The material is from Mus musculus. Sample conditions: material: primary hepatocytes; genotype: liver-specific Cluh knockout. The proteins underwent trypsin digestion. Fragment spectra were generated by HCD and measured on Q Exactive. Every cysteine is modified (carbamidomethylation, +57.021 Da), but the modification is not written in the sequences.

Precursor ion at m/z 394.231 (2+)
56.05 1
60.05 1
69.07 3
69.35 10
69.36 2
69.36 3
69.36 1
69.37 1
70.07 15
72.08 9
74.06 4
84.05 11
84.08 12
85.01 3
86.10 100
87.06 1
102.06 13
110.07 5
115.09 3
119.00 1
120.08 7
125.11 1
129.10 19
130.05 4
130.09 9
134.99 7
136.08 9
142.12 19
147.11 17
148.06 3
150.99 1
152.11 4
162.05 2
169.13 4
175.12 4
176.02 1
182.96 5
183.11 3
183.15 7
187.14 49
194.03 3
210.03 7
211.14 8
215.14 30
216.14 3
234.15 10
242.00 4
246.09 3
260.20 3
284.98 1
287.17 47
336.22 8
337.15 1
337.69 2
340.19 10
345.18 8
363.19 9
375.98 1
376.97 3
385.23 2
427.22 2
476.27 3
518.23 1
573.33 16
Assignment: TIPEISK
Est. probability: 0.45
Other candidates: TLPELSK (0.45)
Neutral mass: 786.447 Da
Identified fragments under the best match: immonium S = 60.05; immonium P = 70.07; a1 = 74.06; immonium E-H2O = 84.05; immonium K-NH3 = 84.08; immonium L/I = 86.10; immonium E = 102.06; y1-H2O = 129.10; y1-NH3 = 130.09; y1 = 147.11; internal-IP-CO = 183.15; a2 = 187.14; internal-IP = 211.14; b2 = 215.14; y2 = 234.15; y5++ = 287.17; internal-IPE = 340.19; prec-H2O++ = 385.23; internal-PEIS = 427.22; y4 = 476.27; y5 = 573.33